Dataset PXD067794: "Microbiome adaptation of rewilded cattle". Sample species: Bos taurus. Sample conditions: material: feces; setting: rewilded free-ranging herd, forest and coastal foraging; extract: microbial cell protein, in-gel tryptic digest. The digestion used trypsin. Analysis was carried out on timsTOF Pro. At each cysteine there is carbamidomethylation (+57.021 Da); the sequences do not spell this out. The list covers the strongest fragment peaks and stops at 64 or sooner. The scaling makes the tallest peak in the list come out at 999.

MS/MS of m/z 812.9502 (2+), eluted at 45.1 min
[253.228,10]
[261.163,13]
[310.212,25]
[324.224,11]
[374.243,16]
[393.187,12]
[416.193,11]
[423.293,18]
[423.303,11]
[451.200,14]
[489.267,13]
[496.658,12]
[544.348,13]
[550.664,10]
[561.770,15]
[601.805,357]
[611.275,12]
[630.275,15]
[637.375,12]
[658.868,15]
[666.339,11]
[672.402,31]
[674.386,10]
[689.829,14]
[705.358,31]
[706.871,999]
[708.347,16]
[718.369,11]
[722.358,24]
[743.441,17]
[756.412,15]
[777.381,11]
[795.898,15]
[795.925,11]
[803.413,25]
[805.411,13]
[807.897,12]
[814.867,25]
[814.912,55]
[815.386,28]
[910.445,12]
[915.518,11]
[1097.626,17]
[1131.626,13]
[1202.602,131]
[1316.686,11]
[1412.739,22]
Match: LVPLPSGGTEEVATVR (confidence 0.90)
Modified residues: none
Formula: C71H121N19O24
Theoretical neutral mass: 1623.8832 Da
Precursor mass error: +1.6 ppm
Backbone bonds with an ion: 6 of 15
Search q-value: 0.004
Species: Bos taurus
Cleavage: one end was not made by the enzyme
Order not fixed by the main ion series: P5-T9, E11-R16
Ion assignments: y14++ = 706.87; y12++ = 601.81; y12+ = 1202.60; y7+ = 803.41; b3+ = 310.21; y14+ = 1412.74; b4+ = 423.29; y15++ = 756.41; y6+ = 674.39